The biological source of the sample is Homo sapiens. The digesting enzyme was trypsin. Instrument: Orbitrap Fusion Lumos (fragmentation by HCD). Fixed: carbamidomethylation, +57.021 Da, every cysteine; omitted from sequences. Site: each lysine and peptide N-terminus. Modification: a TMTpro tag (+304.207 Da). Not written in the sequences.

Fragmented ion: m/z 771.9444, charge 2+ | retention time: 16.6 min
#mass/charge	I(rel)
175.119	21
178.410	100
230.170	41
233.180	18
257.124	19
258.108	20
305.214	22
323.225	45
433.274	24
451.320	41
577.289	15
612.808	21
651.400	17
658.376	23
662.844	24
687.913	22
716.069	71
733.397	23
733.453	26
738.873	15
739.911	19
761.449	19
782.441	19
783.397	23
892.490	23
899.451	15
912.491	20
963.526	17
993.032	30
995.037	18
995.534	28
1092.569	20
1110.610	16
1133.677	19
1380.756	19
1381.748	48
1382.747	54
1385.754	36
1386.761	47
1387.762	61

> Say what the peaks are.
451.320 = y1, 651.400 = y3, 782.441 = y4, 1110.610 = y7, 433.274 = b1, 761.449 = b4, 892.490 = b5, 963.526 = b6, 1092.569 = b7, 733.453 = a4, 305.214 = whole tag

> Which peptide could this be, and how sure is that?
QSQLMAEK - 98%

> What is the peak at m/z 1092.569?
Peak m/z 1092.569 -> b7: the first 7 residues (QSQLMAE), charge 1+.

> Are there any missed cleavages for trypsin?
There are none.

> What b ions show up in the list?
b1, b4, b5, b6 and b7.